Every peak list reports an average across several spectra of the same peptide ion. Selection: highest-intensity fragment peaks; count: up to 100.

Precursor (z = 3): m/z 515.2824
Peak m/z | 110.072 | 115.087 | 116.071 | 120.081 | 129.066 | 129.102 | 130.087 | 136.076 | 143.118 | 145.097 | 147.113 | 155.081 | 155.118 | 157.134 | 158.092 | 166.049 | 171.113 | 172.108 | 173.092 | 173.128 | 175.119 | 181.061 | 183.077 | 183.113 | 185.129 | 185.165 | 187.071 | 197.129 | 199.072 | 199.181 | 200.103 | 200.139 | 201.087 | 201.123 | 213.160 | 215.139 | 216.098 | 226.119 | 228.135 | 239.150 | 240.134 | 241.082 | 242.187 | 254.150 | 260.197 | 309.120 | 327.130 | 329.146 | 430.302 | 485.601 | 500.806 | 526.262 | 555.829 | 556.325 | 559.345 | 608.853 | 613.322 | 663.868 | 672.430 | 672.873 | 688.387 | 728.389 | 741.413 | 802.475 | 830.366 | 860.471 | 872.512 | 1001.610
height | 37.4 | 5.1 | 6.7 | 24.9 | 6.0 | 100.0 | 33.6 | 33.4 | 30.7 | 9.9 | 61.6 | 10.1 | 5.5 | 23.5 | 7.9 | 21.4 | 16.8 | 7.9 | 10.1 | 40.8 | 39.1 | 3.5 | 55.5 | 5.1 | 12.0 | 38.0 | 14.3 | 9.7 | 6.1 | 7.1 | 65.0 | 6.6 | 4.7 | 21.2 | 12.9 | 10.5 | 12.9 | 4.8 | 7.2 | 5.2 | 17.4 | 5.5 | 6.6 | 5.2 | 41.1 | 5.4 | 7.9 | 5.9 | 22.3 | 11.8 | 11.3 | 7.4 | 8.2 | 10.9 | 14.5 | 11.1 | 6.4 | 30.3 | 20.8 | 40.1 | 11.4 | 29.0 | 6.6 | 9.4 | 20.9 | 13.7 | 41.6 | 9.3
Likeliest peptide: AQESQKAELEGIIK
How sure: almost certain, 99%
Lower-ranked matches: none
Chemical formula: C66H114N18O24; Calculated monoisotopic mass: 1542.8253 Da; Share of listed intensity explained: 48%; Bond coverage: 9 of 13; Organism: Escherichia coli
Identified fragments: y1-H2O at 129.102, y1-NH3 at 130.087, y1 at 147.113, a2 at 172.108, b2-NH3 at 183.077, b2 at 200.103, y2-H2O at 242.187, y2 at 260.197, b3 at 329.146, y4 at 430.302, y9++ at 500.806, y10-H2O++ at 555.829, y10-NH3++ at 556.325, y5 at 559.345, y12-H2O++ at 663.868, y6 at 672.430, y12++ at 672.873, y13-NH3++ at 728.389, y8 at 872.512

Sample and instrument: The biological material was derived from Escherichia coli. Spectra were acquired by HCD fragmentation.